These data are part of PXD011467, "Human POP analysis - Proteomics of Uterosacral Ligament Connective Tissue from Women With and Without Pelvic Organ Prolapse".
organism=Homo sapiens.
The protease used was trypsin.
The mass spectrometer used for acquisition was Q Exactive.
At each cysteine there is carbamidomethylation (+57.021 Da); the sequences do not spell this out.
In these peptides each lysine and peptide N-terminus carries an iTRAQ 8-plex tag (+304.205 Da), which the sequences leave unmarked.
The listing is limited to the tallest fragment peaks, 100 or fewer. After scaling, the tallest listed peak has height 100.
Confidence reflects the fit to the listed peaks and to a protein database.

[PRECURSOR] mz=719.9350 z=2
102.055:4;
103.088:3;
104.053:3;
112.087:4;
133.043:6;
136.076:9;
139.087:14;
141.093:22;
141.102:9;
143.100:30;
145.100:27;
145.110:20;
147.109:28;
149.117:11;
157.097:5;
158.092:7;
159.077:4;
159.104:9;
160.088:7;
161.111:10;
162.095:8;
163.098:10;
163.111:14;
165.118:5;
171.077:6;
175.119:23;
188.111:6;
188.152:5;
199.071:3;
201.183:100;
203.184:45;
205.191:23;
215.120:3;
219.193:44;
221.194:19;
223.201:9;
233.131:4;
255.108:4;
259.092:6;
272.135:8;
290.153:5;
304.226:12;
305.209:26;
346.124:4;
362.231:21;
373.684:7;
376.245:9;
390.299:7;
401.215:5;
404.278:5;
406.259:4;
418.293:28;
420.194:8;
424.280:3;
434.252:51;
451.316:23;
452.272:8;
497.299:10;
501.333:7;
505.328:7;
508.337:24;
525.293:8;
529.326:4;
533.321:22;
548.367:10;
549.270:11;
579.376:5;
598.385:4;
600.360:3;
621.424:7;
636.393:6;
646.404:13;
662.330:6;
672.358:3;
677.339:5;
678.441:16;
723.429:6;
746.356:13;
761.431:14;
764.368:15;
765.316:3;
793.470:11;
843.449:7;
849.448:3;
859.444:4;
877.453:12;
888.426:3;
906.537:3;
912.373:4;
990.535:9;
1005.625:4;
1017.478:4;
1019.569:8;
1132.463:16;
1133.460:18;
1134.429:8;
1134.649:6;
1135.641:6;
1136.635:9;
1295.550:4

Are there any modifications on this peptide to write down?
Yes, the peptide is modified: deamidation on N4.

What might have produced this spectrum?
EVLN[Deamidated]GLGK
Confidence: 0.99

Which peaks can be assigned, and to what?
102.055	imm. E
305.209	whole tag
406.259	a1
434.252	b1
451.316	y1
505.328	a2
508.337	y2
533.321	b2
621.424	y3
646.404	b3
678.441	y4
761.431	b4
793.470	y5
1005.625	y7

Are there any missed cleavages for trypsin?
No.

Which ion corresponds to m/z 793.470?
The peak at m/z 793.470 belongs to y5, i.e. the last 5 residues (NGLGK), charge 1+.